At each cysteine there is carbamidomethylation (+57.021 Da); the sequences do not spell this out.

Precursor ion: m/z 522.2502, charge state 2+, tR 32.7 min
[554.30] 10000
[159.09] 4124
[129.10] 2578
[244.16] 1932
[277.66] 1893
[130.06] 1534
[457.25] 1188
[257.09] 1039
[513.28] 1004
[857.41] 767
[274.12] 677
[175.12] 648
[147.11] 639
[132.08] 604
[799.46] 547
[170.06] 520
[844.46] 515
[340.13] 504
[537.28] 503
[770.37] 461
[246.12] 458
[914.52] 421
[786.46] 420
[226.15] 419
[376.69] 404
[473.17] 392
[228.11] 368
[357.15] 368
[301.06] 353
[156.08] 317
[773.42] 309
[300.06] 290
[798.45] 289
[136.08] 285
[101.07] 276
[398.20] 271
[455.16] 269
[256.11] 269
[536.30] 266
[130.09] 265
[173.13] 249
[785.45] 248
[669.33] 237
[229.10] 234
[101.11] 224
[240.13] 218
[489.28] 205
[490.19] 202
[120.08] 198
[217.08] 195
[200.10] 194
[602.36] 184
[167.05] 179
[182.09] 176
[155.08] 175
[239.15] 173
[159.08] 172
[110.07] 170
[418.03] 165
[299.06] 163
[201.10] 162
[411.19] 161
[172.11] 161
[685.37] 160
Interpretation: WSTDPPANR
Confidence: very high
Could also be: none
Modified residues: none | Bond coverage: 6 of 8 | Protein: glucan 1,3-beta-glucosidase (MARPO_0075s0023, A0A2R6WM16) | Protein positions: 264-272 | Measured neutral mass: 1042.486 Da
Fragment assignments:
[554.30] 10000 y5
[159.09] 4124 Imm-W
[129.10] 2578 ?
[244.16] 1932 ?
[277.66] 1893 y5^2
[130.06] 1534 ?
[457.25] 1188 y4
[257.09] 1039 ?
[513.28] 1004 ?
[857.41] 767 y8
[274.12] 677 b2
[175.12] 648 y1
[147.11] 639 ?
[132.08] 604 ?
[799.46] 547 ?
[170.06] 520 ?
[844.46] 515 ?
[340.13] 504 ?
[537.28] 503 y5-NH3
[770.37] 461 y7
[246.12] 458 a2
[914.52] 421 ?
[786.46] 420 ?
[226.15] 419 ?
[376.69] 404 y7-H2O^2
[473.17] 392 ?
[228.11] 368 ?
[357.15] 368 b3-H2O
[301.06] 353 ?
[156.08] 317 ?
[773.42] 309 ?
[300.06] 290 ?
[798.45] 289 ?
[136.08] 285 ?
[101.07] 276 ?
[398.20] 271 ?
[455.16] 269 ?
[256.11] 269 b2-H2O
[536.30] 266 ?
[130.09] 265 ?
[173.13] 249 ?
[785.45] 248 ?
[669.33] 237 y6
[229.10] 234 ?
[101.11] 224 ?
[240.13] 218 ?
[489.28] 205 ?
[490.19] 202 b4
[120.08] 198 ?
[217.08] 195 int. TD
[200.10] 194 ?
[602.36] 184 ?
[167.05] 179 ?
[182.09] 176 ?
[155.08] 175 ?
[239.15] 173 ?
[159.08] 172 ?
[110.07] 170 ?
[418.03] 165 ?
[299.06] 163 ?
[201.10] 162 ?
[411.19] 161 ?
[172.11] 161 ?
[685.37] 160 ?

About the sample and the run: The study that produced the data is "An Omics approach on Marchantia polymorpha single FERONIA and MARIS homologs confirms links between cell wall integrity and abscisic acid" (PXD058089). Source organism: Marchantia polymorpha. Sample conditions: run type: fraction series; material: thallus with rhizoids; pooled conditions: Tak-1, Tak-2, Mpfer-1, Mpmri-1; extract: strong cation exchange fractionation; fraction: SCX fraction 7. The digesting enzyme was trypsin. The fragmentation method was HCD, and the measurements were made on Q Exactive Plus.